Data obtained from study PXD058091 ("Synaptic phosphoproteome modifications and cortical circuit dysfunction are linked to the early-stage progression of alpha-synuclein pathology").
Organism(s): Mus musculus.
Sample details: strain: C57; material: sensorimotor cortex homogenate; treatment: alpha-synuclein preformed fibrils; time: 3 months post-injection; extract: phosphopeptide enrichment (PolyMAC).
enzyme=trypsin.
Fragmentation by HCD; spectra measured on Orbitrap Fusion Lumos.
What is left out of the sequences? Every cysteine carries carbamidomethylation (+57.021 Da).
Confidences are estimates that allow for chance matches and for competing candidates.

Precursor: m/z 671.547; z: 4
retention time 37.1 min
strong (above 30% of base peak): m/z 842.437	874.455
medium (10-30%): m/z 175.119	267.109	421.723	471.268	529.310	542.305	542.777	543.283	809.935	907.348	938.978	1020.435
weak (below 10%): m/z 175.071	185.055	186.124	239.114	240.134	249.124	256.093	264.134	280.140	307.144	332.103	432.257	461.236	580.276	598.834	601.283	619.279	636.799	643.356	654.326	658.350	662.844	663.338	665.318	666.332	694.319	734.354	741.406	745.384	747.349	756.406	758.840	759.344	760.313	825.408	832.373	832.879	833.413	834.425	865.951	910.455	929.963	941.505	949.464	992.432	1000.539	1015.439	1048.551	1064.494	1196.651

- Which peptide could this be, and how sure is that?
  DSAQKDDM[Oxidation]IFEDCGNVPSEPKER
Match confidence: secure, 99%
Also possible: none close

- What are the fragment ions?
  y7 842.437
b8 907.348
y4 529.310
y7(2+) 421.723
y1 175.119
b9 1020.435
y6 745.384
b7 760.313
y8 941.505
internal CGN 332.103
y13(2+) M+1 759.344
y14(2+) M+1 832.879
y11(2+) 636.799
y7-NH3 825.408
b3-H2O 256.093
a2 175.071
y13(2+) 758.840
y12(2+) 694.319
y3 432.257
b2-H2O 185.055
a9 992.432
y5 658.350
y14(2+) 832.373

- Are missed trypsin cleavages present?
  Missed sites: 2, after K5 and K21.

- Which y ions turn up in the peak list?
  y1, y3, y4, y5, y6, y7, y8, y11, y12, y13 and y14.

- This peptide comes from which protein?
  Sodium/potassium-transporting ATPase subunit beta-1 (Atp1b1, P14094), residues 114 to 136.